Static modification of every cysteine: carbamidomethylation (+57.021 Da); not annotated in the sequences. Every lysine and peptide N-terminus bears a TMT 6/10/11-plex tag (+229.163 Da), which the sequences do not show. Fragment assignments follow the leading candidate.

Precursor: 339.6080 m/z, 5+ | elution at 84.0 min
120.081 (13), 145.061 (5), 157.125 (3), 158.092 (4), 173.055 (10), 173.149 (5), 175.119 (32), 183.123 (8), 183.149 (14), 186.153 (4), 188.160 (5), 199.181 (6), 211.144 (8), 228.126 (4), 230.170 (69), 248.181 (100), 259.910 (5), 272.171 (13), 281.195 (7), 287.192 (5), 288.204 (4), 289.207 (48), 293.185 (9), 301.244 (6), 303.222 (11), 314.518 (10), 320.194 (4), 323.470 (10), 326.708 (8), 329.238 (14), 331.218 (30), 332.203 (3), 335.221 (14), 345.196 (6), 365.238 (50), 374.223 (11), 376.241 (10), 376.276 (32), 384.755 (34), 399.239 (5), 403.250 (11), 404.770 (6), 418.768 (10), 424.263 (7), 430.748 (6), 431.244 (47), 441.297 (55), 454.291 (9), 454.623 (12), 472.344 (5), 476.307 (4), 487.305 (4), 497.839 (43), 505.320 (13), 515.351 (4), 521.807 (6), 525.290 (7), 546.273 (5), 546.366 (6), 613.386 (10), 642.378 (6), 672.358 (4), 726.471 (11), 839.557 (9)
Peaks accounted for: 158.092 y1-NH3 | 175.119 y1 | 230.170 cleaved tag | 287.192 b1 | 326.708 y3-NH3++ | 335.221 y3++ | 374.223 a2 | 376.241 y4-NH3++ | 384.755 y4++ | 441.297 y5++ | 497.839 y6++ | 515.351 y2-NH3 | 546.273 b4 | 546.366 y7++
Top candidate: GDSGGPLIVHKR
Match probability: 0.98
Other contenders: none
Modified residues: only the fixed ones
Theoretical neutral mass: 1693.0041 Da
Precursor error: -0.3 ppm
Cleavages seen: 8 of 11
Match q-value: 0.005
Source protein: Complement factor B (CFB, P00751)
Location: 697-708

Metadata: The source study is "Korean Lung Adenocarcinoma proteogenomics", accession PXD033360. Sample species: Homo sapiens. Sample details: material: lung tissue; clinical group: never-smoker lung adenocarcinoma without EGFR or ALK alteration; extract: tryptic peptides, high-pH reversed-phase fraction, global proteome; fraction: 10. Protease used: trypsin. The peptide ions were fragmented by HCD; the mass spectrometer was Q Exactive.